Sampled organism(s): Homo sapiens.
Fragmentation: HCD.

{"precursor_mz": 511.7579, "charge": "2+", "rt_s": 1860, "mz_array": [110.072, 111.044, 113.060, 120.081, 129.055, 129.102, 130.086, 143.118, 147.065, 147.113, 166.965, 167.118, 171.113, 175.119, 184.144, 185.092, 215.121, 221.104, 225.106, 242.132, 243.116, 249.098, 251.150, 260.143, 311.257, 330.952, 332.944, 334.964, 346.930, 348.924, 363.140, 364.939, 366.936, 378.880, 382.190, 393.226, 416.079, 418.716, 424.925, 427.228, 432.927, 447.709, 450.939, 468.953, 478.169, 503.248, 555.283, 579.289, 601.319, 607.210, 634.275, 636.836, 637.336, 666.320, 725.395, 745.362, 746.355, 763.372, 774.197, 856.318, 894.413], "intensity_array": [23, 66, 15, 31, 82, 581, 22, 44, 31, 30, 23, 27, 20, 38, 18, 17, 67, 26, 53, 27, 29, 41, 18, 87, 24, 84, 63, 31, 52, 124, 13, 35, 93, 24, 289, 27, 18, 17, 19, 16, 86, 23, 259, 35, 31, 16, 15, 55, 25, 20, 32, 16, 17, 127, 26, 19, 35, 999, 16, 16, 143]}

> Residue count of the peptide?
Length: 9 residues.

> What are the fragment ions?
[(763.37, "y7"), (382.19, "y7++"), (894.41, "y8"), (666.32, "y6"), (260.14, "b2"), (579.29, "y5"), (175.12, "y1"), (120.08, "imm(F)"), (243.12, "b2-NH3"), (242.13, "b2-H2O"), (393.23, "y3"), (447.71, "y8++"), (745.36, "y7-H2O"), (185.09, "int. PS"), (503.25, "precursor-NH3++")]

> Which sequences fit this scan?
KMPSGEFAR (prob. 99%)

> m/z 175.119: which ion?
The ion y1 gives the peak at m/z 175.119; it corresponds to the last residue (R), charge 1+.

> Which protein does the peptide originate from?
Proliferating cell nuclear antigen (PCNA, P12004), residues 138 to 146.

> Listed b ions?
b2.

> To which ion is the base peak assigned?
m/z: 763.372 | Ion: y7 | Description: the last 7 residues (PSGEFAR), charge 1+